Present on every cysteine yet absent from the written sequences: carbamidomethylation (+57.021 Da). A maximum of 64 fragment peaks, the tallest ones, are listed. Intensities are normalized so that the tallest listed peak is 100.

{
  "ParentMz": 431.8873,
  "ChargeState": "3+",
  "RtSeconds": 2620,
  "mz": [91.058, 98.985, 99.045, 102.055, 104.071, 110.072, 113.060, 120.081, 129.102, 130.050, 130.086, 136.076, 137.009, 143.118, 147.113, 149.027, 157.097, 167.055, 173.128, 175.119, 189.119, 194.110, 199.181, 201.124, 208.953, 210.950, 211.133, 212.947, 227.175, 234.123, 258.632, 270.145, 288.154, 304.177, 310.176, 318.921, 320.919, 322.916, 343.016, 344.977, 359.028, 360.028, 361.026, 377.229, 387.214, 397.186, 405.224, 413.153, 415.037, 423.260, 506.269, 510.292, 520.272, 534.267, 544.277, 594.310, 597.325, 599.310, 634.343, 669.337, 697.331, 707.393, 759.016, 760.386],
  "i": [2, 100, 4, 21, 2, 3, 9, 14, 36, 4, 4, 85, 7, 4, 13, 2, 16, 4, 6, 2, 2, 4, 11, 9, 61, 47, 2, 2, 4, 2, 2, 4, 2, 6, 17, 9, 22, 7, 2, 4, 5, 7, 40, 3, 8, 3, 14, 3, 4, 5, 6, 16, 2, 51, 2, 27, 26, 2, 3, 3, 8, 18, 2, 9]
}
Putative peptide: RFTEYSSLYK
Est. probability: 0.99
Molecular formula: C60H88N14O18
Calculated monoisotopic mass: 1292.6401 Da
Explained intensity: 43%
Bonds covered: 8 of 9
Precursor neutral mass: 1292.640 Da
Residues whose order the peaks leave open: R1-F2
What each peak is: {"147.113": "y1", "310.176": "y2", "423.260": "y3", "510.292": "y4", "597.325": "y5", "760.386": "y6", "304.177": "b2", "405.224": "b3", "534.267": "b4", "697.331": "b5", "129.102": "y1-H2O", "130.086": "y1-NH3", "387.214": "b3-H2O", "194.110": "b3-H2O++", "258.632": "b4-H2O++", "377.229": "a3", "506.269": "a4", "669.337": "a5", "270.145": "internal SSL-H2O", "288.154": "internal SSL", "102.055": "imm E", "120.081": "imm F", "136.076": "imm Y"}

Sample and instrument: The sample comes from Homo sapiens. The protease here was trypsin. How were the ions fragmented? By HCD.